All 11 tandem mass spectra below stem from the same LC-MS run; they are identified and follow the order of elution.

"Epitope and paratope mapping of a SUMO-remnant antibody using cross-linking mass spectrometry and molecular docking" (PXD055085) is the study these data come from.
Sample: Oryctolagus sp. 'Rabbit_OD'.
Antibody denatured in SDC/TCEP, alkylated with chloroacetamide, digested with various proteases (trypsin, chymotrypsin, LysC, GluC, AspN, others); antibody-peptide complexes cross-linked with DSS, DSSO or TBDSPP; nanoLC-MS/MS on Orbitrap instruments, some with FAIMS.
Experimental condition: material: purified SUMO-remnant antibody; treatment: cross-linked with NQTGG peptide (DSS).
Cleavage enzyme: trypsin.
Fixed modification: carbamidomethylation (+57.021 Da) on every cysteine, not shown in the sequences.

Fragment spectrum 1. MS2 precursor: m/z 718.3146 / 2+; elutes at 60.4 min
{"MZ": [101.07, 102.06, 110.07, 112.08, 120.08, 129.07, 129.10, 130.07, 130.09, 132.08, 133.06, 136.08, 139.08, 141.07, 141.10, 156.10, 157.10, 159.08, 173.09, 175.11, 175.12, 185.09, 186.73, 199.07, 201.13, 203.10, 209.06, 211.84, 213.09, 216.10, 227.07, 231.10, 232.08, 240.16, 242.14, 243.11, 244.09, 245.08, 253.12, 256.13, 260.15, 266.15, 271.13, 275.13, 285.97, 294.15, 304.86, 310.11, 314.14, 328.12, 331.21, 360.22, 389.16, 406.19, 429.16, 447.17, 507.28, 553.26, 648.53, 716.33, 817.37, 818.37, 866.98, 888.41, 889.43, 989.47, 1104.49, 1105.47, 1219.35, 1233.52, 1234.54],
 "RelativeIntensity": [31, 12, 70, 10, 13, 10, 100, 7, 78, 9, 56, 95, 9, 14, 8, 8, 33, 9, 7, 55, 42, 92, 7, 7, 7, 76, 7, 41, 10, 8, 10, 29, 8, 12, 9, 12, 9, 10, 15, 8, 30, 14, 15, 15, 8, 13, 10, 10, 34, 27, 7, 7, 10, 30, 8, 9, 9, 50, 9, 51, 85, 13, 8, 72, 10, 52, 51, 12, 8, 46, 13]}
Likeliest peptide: TTEDTATYFCAR
How sure: confident, 99%
Modified residues: only the fixed ones; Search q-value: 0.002
Annotation:
Imm-E 102.06
Imm-F 120.08
Imm-Y 136.08
internal-TA 173.09
a2 175.11
y1 175.12
b2-H2O 185.09
b2 203.10
internal-TE-H2O 213.09
internal-ED-H2O 227.07
internal-TE 231.10
internal-CA 232.08
internal-ED 245.08
b3-H2O 314.14
y3-NH3 389.16
y3 406.19
b4-H2O 429.16
b4 447.17
y4 553.26
y5 716.33
y6 817.37
y7 888.41
y9 1104.49
y10 1233.52

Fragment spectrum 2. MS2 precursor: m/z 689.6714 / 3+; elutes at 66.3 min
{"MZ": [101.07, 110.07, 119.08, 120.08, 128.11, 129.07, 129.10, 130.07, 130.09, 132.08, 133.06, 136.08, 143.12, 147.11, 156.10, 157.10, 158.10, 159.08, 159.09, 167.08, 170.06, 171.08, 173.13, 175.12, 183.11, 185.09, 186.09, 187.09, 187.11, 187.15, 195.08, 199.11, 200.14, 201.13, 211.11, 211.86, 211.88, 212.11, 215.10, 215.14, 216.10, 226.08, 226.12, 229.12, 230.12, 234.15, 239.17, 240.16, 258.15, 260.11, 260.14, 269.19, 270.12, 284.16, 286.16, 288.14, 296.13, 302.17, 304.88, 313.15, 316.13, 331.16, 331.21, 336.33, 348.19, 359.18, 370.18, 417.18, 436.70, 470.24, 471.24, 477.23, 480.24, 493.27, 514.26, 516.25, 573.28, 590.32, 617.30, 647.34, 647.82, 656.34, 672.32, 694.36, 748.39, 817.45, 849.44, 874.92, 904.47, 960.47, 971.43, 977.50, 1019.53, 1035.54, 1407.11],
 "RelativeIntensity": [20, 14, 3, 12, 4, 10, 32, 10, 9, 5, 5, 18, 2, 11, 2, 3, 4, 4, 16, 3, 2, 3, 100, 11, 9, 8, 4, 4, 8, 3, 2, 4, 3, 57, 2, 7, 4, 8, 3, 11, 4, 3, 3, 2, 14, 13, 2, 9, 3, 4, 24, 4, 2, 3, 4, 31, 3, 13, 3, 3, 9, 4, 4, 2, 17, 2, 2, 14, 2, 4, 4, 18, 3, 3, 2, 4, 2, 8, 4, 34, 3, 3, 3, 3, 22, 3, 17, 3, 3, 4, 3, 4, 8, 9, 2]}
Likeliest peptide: TVTWEVDGTTQTTGIENSK
How sure: confident, 99%
Modified residues: none; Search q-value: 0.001
Annotation:
Imm-Q 101.07
y1-H2O 129.10
y1-NH3 130.09
y1 147.11
internal-GT 159.08
Imm-W 159.09
a2 173.13
b2-H2O 183.11
internal-VD-CO 187.11
b2 201.13
internal-EV-H2O 211.11
internal-VD 215.10
internal-EV 229.12
y4-H2O++ 230.12
y2 234.15
internal-TW-CO 260.14
b3-H2O 284.16
internal-TW 288.14
b3 302.17
internal-WE 316.13
y3-NH3 331.16
y3 348.19
internal-TWE 417.18
b4-H2O 470.24
y4 477.23
internal-VTWE 516.25
y5 590.32
b5 617.30
y6 647.34
y7 748.39
y8 849.44
y16-NH3++ 874.92
y9-NH3 960.47
y9 977.50

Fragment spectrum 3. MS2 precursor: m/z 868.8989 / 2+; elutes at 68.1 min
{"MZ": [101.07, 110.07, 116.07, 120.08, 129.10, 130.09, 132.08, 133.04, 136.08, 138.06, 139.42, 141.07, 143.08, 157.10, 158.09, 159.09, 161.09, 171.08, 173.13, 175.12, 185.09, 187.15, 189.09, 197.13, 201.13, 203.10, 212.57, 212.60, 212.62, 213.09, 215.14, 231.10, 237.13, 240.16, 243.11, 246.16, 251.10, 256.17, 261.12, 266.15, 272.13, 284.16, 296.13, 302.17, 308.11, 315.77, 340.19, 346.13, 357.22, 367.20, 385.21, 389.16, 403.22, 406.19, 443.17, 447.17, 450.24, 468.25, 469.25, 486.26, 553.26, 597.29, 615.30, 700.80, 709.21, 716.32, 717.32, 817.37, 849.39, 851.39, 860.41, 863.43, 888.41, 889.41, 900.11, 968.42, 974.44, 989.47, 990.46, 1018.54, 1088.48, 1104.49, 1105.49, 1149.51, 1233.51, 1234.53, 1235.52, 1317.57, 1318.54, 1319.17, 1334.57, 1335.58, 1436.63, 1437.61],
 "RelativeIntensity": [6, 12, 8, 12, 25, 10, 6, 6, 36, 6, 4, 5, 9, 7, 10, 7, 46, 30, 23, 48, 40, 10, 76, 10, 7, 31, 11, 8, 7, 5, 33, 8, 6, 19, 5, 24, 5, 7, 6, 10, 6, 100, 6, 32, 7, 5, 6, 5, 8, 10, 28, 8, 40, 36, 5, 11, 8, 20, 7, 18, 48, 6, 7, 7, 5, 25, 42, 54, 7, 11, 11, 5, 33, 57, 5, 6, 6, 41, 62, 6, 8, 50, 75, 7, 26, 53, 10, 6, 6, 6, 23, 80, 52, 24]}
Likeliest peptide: TSLTTEDTATYFCAR
How sure: confident, 99%
Modified residues: only the fixed ones; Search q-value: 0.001
Annotation:
Imm-F 120.08
Imm-C(cam) 133.04
Imm-Y 136.08
y1-NH3 158.09
a2 161.09
b2-H2O 171.08
internal-SL-CO 173.13
y1 175.12
internal-TT-H2O 185.09
internal-LT-CO 187.15
b2 189.09
internal-LT-H2O 197.13
internal-SL 201.13
internal-TT 203.10
internal-TE-H2O 213.09
internal-LT 215.14
internal-TE 231.10
y2 246.16
b3-H2O 284.16
b3 302.17
internal-FC 308.11
internal-TED 346.13
b4-H2O 385.21
y3-NH3 389.16
b4 403.22
y3 406.19
internal-TTED 447.17
b5-H2O 486.26
y4 553.26
b6-H2O 615.30
y5 716.32
y6 817.37
b8 849.39
y7 888.41
y8 989.47
y9 1104.49
y10 1233.51
y11-NH3 1317.57
y11 1334.57

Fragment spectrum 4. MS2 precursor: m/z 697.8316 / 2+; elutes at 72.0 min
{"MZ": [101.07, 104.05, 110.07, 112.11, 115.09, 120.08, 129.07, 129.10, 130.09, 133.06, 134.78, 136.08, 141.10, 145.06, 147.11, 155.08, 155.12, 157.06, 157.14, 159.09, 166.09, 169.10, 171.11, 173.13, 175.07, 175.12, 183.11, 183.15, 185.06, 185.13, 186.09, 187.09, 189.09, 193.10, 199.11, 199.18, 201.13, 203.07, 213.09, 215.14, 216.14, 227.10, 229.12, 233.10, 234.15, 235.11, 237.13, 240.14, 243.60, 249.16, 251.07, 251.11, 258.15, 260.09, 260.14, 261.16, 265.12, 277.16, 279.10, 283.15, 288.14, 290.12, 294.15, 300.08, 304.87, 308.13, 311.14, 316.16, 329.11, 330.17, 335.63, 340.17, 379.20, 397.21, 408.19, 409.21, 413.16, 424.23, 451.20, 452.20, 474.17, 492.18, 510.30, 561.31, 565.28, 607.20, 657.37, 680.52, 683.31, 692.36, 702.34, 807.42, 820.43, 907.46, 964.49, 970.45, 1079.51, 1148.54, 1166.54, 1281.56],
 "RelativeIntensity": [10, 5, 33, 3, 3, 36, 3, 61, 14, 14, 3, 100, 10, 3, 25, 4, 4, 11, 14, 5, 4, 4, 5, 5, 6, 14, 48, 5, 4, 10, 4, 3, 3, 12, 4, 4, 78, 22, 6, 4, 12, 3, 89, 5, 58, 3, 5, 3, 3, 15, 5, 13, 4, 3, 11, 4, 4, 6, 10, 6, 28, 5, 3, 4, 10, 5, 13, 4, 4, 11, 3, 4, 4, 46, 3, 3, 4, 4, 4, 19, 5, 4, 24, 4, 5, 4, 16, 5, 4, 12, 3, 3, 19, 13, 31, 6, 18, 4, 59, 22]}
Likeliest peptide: LDSDGSYFLYSK
How sure: confident, 98%
Modified residues: none; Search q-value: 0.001
Annotation:
Imm-F 120.08
y1-H2O 129.10
y1-NH3 130.09
Imm-Y 136.08
internal-GS 145.06
y1 147.11
internal-DS-CO 175.07
internal-DS-H2O 185.06
a2 201.13
internal-DS 203.07
y2-H2O 216.14
b2 229.12
internal-SY-H2O 233.10
y2 234.15
internal-LY-CO 249.16
internal-SY 251.11
internal-SDG 260.09
internal-LY 277.16
internal-YF-CO 283.15
internal-GSY-H2O 290.12
internal-GSY 308.13
internal-YF 311.14
y3-H2O 379.20
y3 397.21
internal-YFL 424.23
y4 510.30
y5 657.37
y6 820.43
y7 907.46
y8 964.49
y9 1079.51
y10-H2O 1148.54
y10 1166.54
y11 1281.56

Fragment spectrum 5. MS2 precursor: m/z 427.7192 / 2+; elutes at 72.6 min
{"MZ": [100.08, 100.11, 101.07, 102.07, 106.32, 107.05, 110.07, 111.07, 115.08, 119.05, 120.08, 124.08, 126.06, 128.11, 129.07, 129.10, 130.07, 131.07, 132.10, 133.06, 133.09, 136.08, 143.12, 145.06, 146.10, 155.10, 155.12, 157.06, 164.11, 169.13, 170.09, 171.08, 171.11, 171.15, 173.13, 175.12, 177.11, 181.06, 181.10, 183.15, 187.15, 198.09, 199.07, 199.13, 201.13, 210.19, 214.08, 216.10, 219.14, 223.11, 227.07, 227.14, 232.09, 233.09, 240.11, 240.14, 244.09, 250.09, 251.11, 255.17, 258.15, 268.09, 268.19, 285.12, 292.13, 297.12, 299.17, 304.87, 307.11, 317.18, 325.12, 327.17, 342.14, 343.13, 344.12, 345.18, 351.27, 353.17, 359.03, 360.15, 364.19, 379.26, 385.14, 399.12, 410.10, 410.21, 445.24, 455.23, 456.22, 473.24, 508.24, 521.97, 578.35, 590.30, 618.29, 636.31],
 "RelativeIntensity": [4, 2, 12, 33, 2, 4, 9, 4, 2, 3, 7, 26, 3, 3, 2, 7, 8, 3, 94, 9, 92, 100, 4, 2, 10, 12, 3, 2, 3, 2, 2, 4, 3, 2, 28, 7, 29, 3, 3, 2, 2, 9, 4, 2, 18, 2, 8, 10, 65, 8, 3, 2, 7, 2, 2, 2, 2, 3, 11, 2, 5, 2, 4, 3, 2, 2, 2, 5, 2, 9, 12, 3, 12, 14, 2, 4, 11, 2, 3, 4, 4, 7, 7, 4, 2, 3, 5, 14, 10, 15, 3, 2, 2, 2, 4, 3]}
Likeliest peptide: QSSGLYSL
How sure: confident, 98%
Modified residues: none; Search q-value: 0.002
Annotation:
a1 101.07
y1 132.10
Imm-Y 136.08
internal-GL-CO 143.12
internal-SG 145.06
internal-GL 171.11
b2-H2O 198.09
b2-NH3 199.07
y2-H2O 201.13
internal-SSG-H2O 214.08
b2 216.10
y2 219.14
internal-YS-CO 223.11
internal-SSG 232.09
internal-YS-H2O 233.09
internal-SGL-H2O 240.14
internal-YS 251.11
internal-SGL 258.15
b3-H2O 285.12
b4-H2O 342.14
b4-NH3 343.13
internal-SSGL 345.18
b4 360.15
y3-H2O 364.19
a5 445.24
b5-H2O 455.23
b5-NH3 456.22
b5 473.24
b6-H2O 618.29
b6 636.31

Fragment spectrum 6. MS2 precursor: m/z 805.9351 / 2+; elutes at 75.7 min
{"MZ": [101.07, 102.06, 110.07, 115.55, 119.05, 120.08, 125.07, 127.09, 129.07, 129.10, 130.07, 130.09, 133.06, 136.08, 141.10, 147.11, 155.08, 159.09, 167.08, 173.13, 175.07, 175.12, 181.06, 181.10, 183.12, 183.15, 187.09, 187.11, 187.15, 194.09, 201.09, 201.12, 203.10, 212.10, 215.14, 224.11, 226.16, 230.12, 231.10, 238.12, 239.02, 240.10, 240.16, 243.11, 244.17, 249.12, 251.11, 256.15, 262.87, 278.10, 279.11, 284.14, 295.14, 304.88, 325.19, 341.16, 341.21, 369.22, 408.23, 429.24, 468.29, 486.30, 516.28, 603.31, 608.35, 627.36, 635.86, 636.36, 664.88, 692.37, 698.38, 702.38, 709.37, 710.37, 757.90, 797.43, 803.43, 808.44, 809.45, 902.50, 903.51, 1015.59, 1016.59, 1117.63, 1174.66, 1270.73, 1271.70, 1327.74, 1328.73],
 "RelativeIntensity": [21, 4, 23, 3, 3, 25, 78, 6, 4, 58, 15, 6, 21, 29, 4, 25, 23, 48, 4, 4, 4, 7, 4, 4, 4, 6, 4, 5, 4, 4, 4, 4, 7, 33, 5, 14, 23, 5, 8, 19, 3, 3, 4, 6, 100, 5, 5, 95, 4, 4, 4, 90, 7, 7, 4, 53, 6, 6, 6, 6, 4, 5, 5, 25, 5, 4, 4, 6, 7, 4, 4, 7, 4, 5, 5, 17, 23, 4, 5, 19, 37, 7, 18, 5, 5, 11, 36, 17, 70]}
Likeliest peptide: PWGPGTLVTVSSGQPK
How sure: confident, 99%
Modified residues: none; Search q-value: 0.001
Annotation:
Imm-Q 101.07
y1-H2O 129.10
y1-NH3 130.09
y1 147.11
Imm-W 159.09
internal-GPG 212.10
y2-H2O 226.16
y2 244.17
a2 256.15
b2 284.14
b3 341.16
internal-PGTL 369.22
y4 429.24
internal-PGTLV 468.29
y5 516.28
y6 603.31
y13++ 635.86
y13++ iso1 636.36
y7 702.38
b7 709.37
p-NH3++ 797.43
y8 803.43
b8 808.44
y9 902.50
y10 1015.59
y13 1270.73
y14 1327.74

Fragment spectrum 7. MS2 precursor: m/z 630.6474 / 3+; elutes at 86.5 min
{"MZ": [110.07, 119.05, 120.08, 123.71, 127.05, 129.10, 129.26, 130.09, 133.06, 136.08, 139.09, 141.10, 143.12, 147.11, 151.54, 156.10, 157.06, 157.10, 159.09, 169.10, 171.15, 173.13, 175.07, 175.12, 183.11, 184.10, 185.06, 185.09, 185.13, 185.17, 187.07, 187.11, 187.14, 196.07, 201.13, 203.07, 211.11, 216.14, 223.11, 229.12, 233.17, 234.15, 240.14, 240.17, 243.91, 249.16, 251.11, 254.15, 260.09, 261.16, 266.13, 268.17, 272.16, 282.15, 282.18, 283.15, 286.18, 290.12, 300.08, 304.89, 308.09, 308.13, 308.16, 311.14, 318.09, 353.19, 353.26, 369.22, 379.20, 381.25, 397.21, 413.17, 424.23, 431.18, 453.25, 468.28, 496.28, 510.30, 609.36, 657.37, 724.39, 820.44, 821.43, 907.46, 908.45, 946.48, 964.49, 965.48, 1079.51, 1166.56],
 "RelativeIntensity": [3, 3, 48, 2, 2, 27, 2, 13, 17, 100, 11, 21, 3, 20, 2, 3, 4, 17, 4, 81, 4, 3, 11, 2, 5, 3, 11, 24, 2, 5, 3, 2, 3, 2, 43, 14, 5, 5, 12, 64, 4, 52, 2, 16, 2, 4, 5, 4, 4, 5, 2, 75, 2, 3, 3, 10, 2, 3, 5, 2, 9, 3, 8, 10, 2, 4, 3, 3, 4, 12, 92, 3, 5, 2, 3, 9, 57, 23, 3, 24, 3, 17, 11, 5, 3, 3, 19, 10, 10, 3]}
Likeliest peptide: (+26)-TTPAVLDSDGSYFLYSK
How sure: probable, 85%
Modified residues: an acetaldehyde adduct on the N-terminus; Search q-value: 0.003
Annotation:
Imm-F 120.08
y1-H2O 129.10
y1-NH3 130.09
Imm-Y 136.08
internal-PA-CO 141.10
y1 147.11
internal-PA 169.10
internal-DS-CO 175.07
internal-DS-H2O 185.06
a2 201.13
internal-DS 203.07
b2-H2O 211.11
y2-H2O 216.14
internal-SY-CO 223.11
b2 229.12
internal-FL-CO 233.17
y2 234.15
internal-SY 251.11
internal-SDG 260.09
internal-FL 261.16
internal-PAV 268.17
internal-YF-CO 283.15
internal-GSY-H2O 290.12
internal-DSD-H2O 300.08
internal-GSY 308.13
b3-H2O 308.16
internal-YF 311.14
internal-DSD 318.09
a4 369.22
b4-H2O 379.20
internal-PAVL 381.25
b4 397.21
internal-YFL 424.23
internal-LDSD 431.18
a5 468.28
b5 496.28
y4 510.30
b6 609.36
y5 657.37
b7 724.39
y6 820.44
y7 907.46
b9-H2O 908.45
y8-H2O 946.48
y8 964.49
y9 1079.51

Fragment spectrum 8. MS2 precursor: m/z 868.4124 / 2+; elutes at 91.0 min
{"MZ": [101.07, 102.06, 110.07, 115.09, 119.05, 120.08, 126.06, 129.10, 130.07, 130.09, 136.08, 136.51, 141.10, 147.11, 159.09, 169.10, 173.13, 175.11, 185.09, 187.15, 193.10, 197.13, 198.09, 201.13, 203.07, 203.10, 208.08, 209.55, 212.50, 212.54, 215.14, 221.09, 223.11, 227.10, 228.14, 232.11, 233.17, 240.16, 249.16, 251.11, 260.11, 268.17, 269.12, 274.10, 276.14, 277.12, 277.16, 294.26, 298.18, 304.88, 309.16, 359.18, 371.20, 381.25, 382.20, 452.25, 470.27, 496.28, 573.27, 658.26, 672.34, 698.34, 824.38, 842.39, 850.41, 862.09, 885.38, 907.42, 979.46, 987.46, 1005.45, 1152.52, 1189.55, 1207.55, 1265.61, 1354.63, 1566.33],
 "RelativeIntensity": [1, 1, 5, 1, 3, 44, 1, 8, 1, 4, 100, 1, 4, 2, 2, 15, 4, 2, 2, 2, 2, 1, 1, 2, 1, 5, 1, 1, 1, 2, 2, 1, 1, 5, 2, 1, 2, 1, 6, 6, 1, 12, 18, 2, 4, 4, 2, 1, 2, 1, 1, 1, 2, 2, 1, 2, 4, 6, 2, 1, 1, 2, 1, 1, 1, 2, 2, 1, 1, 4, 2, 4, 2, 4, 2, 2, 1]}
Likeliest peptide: TTPAVLDSDGSYFLYS
How sure: probable, 85%
Modified residues: none; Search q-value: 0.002
Annotation:
Imm-F 120.08
Imm-Y 136.08
internal-PA-CO 141.10
internal-PA 169.10
a2 175.11
b2-H2O 185.09
internal-DS 203.07
b2 203.10
internal-LY-CO 249.16
y2-H2O 251.11
internal-PAV 268.17
y2 269.12
internal-LY 277.16
b4 371.20
internal-PAVL 381.25
y3 382.20
b5-H2O 452.25
b5 470.27
internal-PAVLD 496.28
b12-H2O 1189.55
b12 1207.55
b13 1354.63

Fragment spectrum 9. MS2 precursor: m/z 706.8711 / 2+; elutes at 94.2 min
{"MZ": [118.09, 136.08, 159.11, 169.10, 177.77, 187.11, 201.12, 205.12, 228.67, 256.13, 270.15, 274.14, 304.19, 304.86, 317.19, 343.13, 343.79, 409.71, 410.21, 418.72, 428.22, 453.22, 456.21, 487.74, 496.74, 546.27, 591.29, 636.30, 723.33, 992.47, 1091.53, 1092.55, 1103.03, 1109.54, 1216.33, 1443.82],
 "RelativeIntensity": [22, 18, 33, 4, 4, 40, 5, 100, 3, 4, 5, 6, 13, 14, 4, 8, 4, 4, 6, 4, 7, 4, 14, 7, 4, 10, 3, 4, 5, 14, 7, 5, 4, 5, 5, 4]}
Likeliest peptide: QSSGLYSLSSVVSV
How sure: probable, 90%
Modified residues: none; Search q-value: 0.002
Annotation:
y1 118.09
Imm-Y 136.08
y2-H2O 187.11
internal-SL 201.12
y2 205.12
internal-SSV-H2O 256.13
internal-SSV 274.14
y3 304.19
b4-NH3 343.13
b5-NH3 456.21
b6 636.30
b7 723.33
b10-H2O 992.47
b11-H2O 1091.53
b11 1109.54

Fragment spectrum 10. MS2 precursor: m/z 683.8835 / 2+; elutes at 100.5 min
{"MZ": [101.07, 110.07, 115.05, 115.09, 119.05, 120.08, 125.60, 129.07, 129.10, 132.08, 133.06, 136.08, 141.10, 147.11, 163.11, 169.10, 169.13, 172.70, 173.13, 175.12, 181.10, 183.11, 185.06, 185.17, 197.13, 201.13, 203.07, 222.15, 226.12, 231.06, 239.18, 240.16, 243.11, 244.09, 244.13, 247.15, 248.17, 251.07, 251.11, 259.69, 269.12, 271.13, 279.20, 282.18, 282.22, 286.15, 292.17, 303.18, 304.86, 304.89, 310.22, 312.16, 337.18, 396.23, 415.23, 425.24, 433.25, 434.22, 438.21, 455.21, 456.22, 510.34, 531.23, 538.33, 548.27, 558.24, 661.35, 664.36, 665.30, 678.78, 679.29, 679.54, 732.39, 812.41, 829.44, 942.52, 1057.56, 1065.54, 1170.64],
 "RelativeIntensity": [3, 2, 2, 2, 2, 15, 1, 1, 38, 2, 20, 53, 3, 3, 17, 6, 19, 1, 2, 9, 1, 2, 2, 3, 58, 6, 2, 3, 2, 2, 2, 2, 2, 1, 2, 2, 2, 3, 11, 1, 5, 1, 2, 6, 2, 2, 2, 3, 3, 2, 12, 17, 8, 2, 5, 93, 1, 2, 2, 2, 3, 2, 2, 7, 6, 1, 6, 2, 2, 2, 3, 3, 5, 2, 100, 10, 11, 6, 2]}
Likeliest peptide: (+26)-IGLDLPALNMQR
How sure: probable, 90%
Modified residues: an acetaldehyde adduct on the N-terminus; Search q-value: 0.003
Annotation:
Imm-Q 101.07
internal-PA-CO 141.10
internal-PA 169.10
a2 169.13
y1 175.12
b2 197.13
internal-LPA 282.18
a3 282.22
y2-NH3 286.15
y2 303.18
b3 310.22
internal-PALN 396.23
y7++ 415.23
b4 425.24
y3 434.22
y4-NH3 531.23
b5 538.33
y4 548.27
y5 661.35
y6 732.39
y7-NH3 812.41
y7 829.44
y8 942.52
y9 1057.56
y10 1170.64

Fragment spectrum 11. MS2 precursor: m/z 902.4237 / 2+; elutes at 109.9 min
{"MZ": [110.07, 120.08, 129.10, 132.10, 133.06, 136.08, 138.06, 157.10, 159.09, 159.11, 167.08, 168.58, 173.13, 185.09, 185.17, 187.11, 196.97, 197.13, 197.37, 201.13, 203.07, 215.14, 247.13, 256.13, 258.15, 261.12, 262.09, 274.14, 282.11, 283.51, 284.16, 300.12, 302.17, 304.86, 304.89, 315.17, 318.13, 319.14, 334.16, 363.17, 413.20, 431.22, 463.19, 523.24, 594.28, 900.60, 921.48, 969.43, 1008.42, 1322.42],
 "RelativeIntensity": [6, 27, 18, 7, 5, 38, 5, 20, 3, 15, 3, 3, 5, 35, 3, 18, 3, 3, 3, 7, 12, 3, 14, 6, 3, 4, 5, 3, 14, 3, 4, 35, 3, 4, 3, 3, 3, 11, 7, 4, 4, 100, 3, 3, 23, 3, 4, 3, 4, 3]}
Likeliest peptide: SVSLTCMINGFYPSDI
How sure: probable, 90%
Modified residues: only the fixed ones; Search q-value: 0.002
Annotation:
Imm-F 120.08
y1 132.10
Imm-Y 136.08
internal-PS-CO 157.10
a2 159.11
internal-PS-H2O 167.08
internal-SL-CO 173.13
internal-PS 185.09
b2 187.11
internal-LT-H2O 197.13
internal-SL 201.13
internal-SD 203.07
internal-LT 215.14
y2 247.13
b3-H2O 256.13
internal-YP 261.12
internal-TC 262.09
b3 274.14
internal-PSD-H2O 282.11
internal-SLT-H2O 284.16
internal-PSD 300.12
internal-SLT 302.17
internal-NGF 319.14
y3 334.16
y4-H2O 413.20
y4 431.22
y5 594.28